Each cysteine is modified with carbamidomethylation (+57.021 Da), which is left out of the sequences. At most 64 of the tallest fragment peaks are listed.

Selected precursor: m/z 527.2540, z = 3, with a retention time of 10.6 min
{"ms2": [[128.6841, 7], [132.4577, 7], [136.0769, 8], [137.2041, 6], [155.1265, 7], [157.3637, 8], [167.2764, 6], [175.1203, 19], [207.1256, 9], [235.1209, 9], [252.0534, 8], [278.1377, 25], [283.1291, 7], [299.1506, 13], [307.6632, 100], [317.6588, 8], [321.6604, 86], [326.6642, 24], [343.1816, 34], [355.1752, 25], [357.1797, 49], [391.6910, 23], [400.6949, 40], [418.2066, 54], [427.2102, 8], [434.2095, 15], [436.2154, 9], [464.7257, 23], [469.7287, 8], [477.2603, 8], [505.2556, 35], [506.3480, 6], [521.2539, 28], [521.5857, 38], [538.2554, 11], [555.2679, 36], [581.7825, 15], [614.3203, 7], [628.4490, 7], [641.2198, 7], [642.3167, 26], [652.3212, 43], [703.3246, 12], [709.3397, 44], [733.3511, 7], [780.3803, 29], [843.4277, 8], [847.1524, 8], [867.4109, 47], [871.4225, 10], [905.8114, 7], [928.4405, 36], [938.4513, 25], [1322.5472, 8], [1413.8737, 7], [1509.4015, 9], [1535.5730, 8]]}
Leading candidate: YRGQHASAGPHGGER, probability 99%
Monoisotopic mass: 1578.7400 Da | Precursor mass error: +0.1 ppm | Explained intensity: 76% | Bond coverage: 9 of 14 | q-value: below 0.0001 | Neutral mass: 1578.740 Da | Residues the ladder does not order: Y1-Q4, G12-E14
Fragment matches: 175.1203 y1, 418.2066 y4, 555.2679 y5, 278.1377 y5++, 652.3212 y6, 326.6642 y6++, 709.3397 y7, 355.1752 y7++, 780.3803 y8, 867.4109 y9, 434.2095 y9++, 938.4513 y10, 469.7287 y10++, 538.2554 y11++, 505.2556 b4, 642.3167 b5, 321.6604 b5++, 357.1797 b6++, 400.6949 b7++, 871.4225 b8, 436.2154 b8++, 928.4405 b9, 464.7257 b9++, 581.7825 b11++, 703.3246 b14++, 317.6588 y6-H2O++, 391.6910 b7-H2O++, 427.2102 b8-H2O++, 477.2603 a4, 614.3203 a5, 843.4277 a8, 521.2539 parent-H2O+++, 521.5857 parent-NH3+++, 207.1256 internal PH-CO, 235.1209 internal PH, 136.0769 Imm-Y

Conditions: The sample was taken from Trichoplusia ni. Sample details: strain: High Five cells; material: purified recombinant human UBR4/KCMF1/CALM1 complex with copurified insect proteins; extract: HisTrap affinity and size-exclusion purification. The protease used was trypsin. Acquisition: HCD on Orbitrap Exploris 480.